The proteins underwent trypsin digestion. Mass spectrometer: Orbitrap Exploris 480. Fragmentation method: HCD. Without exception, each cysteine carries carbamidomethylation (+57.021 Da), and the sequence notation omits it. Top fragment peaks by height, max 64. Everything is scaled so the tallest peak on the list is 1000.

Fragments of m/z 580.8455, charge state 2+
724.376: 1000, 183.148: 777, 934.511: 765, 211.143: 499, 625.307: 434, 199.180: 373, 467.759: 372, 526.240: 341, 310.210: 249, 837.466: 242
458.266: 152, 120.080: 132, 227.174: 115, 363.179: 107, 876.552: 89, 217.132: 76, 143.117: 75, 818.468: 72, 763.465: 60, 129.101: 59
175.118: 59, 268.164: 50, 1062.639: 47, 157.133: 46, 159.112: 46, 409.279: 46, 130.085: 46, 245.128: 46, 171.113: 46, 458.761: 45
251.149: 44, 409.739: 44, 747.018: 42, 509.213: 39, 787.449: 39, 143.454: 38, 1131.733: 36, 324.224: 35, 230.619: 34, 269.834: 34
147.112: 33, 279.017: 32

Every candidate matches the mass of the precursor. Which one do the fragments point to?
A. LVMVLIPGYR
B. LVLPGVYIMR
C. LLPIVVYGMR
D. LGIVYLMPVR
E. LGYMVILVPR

LLPIVVYGMR, choice C.

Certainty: confident, 99%
Peak identities: y_1 at 175.118, internal LP-CO at 183.148, a_2 at 199.180, internal LP at 211.143, b_2 at 227.174, internal PIV at 310.210, b_3 at 324.224, y_3 at 363.179, internal PIVV at 409.279, y_8(2+) at 467.759, y_4-NH3 at 509.213, y_4 at 526.240, y_5 at 625.307, y_6 at 724.376, y_7 at 837.466, y_8 at 934.511